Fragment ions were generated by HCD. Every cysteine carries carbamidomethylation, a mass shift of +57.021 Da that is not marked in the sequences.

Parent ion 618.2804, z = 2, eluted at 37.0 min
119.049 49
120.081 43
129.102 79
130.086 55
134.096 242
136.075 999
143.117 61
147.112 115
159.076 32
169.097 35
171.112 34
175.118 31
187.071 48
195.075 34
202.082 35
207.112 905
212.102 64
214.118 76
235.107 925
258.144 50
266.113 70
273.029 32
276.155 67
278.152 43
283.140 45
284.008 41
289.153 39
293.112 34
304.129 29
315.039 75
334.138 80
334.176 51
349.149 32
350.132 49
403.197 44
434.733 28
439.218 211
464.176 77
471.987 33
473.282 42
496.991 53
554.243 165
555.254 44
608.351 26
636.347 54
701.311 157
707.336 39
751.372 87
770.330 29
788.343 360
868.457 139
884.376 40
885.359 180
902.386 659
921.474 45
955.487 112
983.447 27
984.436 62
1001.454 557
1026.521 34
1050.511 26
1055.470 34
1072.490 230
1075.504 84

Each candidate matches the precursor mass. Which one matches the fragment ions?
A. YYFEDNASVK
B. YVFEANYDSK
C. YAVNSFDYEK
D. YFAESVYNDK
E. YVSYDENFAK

The answer is C. Count of matched b and y ions: 2 for A, 2 for B, 11 for C, 2 for D and 2 for E.

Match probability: 99%
Peak annotations: 136.075 imm Y; 235.107 b2; 207.112 a2; 902.386 y7; 1001.454 y8; 788.343 y6; 1072.490 y9; 439.218 y3; 885.359 y7-NH3; 554.243 y4; 701.311 y5; 147.112 y1; 129.102 y1-H2O; 464.176 int NSFD; 214.118 int VN; 276.155 y2; 984.436 y8-NH3; 143.117 int AV-CO; 130.086 y1-NH3; 334.176 b3; 258.144 y2-H2O; 350.132 int SFD; 120.081 imm F; 884.376 y7-H2O; 202.082 int NS; 293.112 int YE; 171.112 int AV; 1055.470 y9-NH3; 349.149 int NSF; 770.330 y6-H2O; 983.447 y8-H2O